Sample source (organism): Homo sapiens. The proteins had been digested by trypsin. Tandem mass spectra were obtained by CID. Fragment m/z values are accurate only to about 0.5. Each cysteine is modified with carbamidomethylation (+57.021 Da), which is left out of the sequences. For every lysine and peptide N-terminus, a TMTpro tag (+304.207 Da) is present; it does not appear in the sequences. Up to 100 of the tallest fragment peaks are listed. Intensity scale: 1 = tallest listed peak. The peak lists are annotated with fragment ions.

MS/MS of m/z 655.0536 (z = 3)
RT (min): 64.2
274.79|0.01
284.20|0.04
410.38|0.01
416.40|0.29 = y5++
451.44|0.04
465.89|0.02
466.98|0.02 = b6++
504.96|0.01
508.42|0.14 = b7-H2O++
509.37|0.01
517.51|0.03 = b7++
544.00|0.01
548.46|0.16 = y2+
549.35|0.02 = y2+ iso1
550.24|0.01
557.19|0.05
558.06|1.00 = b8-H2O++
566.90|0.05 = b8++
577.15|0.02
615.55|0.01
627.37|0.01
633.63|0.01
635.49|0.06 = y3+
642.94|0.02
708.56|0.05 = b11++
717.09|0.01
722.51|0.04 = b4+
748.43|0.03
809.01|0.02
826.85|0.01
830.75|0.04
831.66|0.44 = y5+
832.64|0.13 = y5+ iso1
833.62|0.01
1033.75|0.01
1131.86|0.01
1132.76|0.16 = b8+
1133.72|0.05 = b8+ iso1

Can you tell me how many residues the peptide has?
A total of 13 residues.

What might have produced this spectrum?
SSDQPLTVPVSPK
Confidence: 99%
Also possible: n/a